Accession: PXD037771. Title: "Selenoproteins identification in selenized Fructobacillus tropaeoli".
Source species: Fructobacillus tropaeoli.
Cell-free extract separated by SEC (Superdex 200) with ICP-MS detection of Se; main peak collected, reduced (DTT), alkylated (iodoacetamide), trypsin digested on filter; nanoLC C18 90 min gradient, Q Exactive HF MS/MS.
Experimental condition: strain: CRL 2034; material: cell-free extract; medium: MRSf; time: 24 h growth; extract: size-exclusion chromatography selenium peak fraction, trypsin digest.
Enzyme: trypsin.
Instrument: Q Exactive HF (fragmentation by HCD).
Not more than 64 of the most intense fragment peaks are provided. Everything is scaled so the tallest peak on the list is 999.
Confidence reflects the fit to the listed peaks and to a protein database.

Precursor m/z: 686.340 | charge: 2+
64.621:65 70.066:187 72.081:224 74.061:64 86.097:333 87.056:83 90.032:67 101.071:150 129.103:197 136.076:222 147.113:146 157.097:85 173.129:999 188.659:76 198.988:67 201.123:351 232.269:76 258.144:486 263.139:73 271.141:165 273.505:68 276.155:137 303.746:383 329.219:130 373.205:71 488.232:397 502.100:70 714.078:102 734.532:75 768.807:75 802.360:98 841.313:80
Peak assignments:
147.113  y1 +K
276.155  y2 +E
488.232  y4 +PD
802.360  y8
201.123  b2 +TV
258.144  b3 +G
129.103  y1-H2O
74.061  a1
173.129  a2
157.097  int. VG
271.141  int. GVN
70.066  Imm-P
72.081  Imm-V
87.056  Imm-N
Best candidate: TVGVNVGDAAPDEK (fairly confident)
PTMs: none | Bonds covered: 6 of 13 | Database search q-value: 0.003 | Residues the ladder does not order: T1-V2, V4-V6, G7-A10, P11-D12